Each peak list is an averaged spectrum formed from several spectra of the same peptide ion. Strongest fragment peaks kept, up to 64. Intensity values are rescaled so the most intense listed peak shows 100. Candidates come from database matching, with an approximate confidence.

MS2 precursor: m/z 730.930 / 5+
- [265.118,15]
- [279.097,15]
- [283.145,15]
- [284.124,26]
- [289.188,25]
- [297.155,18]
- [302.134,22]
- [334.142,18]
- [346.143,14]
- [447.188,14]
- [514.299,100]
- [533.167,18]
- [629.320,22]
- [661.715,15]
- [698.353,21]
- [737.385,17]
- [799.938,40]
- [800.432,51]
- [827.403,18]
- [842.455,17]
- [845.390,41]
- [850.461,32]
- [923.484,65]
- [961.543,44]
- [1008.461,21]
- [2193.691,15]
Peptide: AETYFVALDDTGHVINSGYQTC(cam)AEYDTDPQAAK - tentative
Ion assignments: 265.118 int. TY, 279.097 int. YD, 284.124 b3-H2O, 289.188 y3, 297.155 int. PQA, 302.134 b3, 447.188 b4-H2O, 514.299 y5, 629.320 y6, 827.403 y8-H2O, 845.390 y8, 1008.461 y9

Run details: The analysed material came from Escherichia coli. Precursors were fragmented using HCD.